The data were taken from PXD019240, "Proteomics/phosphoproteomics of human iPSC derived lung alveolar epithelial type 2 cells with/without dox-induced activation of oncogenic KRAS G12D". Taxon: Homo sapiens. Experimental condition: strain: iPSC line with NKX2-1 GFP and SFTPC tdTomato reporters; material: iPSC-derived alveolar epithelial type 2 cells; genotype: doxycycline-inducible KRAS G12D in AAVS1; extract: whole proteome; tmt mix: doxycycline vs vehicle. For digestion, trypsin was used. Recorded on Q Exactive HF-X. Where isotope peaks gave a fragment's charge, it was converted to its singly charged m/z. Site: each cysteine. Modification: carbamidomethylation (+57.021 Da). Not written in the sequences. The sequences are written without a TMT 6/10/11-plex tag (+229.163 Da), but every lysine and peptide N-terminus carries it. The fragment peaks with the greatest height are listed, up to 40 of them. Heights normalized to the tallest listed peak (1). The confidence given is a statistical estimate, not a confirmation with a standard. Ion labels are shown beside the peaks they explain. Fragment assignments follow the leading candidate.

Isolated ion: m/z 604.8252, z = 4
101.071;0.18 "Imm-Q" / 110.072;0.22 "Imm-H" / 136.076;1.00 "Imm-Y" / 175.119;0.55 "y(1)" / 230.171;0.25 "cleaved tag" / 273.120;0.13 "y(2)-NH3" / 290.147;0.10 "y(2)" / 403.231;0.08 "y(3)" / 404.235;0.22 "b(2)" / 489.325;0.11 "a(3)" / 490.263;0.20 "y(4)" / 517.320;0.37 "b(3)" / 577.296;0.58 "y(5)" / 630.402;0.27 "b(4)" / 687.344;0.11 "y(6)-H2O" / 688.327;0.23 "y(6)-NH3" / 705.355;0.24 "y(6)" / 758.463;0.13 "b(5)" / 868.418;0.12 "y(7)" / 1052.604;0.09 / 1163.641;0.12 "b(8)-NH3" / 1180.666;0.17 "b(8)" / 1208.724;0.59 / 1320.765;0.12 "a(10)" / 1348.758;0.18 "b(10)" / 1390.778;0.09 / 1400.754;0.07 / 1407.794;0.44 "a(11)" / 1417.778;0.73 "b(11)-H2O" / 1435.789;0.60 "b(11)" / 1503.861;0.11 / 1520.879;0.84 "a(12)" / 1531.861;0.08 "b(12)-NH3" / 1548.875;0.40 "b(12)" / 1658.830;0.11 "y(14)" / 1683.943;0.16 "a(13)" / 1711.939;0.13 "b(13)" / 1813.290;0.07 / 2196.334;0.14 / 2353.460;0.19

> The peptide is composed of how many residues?
19 amino acid residues.

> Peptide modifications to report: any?
No.

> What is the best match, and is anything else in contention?
#1 SSILQHERPASLYQSSIDR | 0.99

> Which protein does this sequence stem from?
Sorbin and SH3 domain-containing protein 2 (SORBS2, O94875), residues 220 to 238.

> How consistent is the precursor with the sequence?
m/z (calc) = 604.8250; error = +0.3 ppm.